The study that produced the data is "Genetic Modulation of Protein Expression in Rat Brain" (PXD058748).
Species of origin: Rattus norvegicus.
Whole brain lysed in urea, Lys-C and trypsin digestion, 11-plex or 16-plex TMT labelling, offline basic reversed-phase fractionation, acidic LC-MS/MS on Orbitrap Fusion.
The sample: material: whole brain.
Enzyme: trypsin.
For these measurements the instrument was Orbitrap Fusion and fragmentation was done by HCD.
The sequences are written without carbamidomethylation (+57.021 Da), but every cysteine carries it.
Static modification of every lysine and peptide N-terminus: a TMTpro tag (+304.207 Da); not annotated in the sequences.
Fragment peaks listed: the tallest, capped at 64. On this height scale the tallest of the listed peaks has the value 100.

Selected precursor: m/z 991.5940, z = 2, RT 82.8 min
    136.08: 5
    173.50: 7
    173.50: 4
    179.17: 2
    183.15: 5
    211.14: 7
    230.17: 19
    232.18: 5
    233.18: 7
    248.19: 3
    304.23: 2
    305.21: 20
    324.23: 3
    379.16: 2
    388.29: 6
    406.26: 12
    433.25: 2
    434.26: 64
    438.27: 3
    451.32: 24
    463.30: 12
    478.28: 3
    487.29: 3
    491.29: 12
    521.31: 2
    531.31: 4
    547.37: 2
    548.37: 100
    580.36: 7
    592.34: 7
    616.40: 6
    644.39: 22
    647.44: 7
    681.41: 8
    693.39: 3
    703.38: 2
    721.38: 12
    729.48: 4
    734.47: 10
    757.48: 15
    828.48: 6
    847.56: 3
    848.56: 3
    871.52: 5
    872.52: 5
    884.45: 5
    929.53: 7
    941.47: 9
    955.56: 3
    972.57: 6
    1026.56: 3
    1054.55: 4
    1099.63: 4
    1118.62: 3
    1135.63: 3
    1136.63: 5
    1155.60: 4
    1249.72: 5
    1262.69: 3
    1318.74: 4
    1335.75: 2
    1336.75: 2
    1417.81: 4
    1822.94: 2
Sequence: EPLINTYISVPK
ID confidence: high, 99%
PTMs: only the fixed ones
Theoretical neutral mass: 1981.1745 Da
Matched intensity: 62%
Bonds covered: 11 of 11
Protein's organism: Rattus norvegicus
Ion assignments: 136.08 -> Y immonium; 183.15 -> internal-PL-CO; 211.14 -> internal-PL; 305.21 -> tag ion; 324.23 -> internal-PLI; 379.16 -> internal-NTY; 406.26 -> a1; 434.26 -> b1; 438.27 -> internal-PLIN; 451.32 -> y1; 531.31 -> b2; 548.37 -> y2; 616.40 -> a3; 644.39 -> b3; 647.44 -> y3; 729.48 -> a4; 734.47 -> y4; 757.48 -> b4; 847.56 -> y5; 871.52 -> b5; 872.52 -> b5 isotope; 972.57 -> b6; 1135.63 -> b7; 1335.75 -> b9; 1336.75 -> b9 isotope
Looks chimeric with: WTEYGLTFTEK (2+), giving 580.36 -> y2; 592.34 -> b2; 681.41 -> y3; 721.38 -> b3; 828.48 -> y4; 884.45 -> b4; 929.53 -> y5; 941.47 -> b5; 1054.55 -> b6; 1099.63 -> y7; 1155.60 -> b7; 1262.69 -> y8